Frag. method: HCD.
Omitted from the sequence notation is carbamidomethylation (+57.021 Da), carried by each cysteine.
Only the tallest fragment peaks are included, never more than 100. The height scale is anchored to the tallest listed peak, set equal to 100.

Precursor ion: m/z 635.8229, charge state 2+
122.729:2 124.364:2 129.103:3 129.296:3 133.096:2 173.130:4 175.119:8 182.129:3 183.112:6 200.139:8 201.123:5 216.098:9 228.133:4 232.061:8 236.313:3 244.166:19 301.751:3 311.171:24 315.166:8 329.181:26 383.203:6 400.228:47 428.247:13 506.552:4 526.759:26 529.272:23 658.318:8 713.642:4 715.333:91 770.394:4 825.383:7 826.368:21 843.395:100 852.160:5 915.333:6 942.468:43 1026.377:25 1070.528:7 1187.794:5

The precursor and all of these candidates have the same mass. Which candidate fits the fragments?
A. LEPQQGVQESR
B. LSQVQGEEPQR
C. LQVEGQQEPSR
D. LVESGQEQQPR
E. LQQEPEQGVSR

B

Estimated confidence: secure, 99%
Assigned peaks: y7 843.40; y6 715.33; y3 400.23; y8 942.47; b3 329.18; y9-H2O++ 526.76; b3-H2O 311.17; y4 529.27; y7-NH3 826.37; b4 428.25; internal SQ 216.10; y1 175.12; internal QV-CO 200.14; internal SQV 315.17; y5 658.32; y9 1070.53; y7-H2O 825.38; y3-NH3 383.20; b2-H2O 183.11; b2 201.12; internal QV 228.13; a2 173.13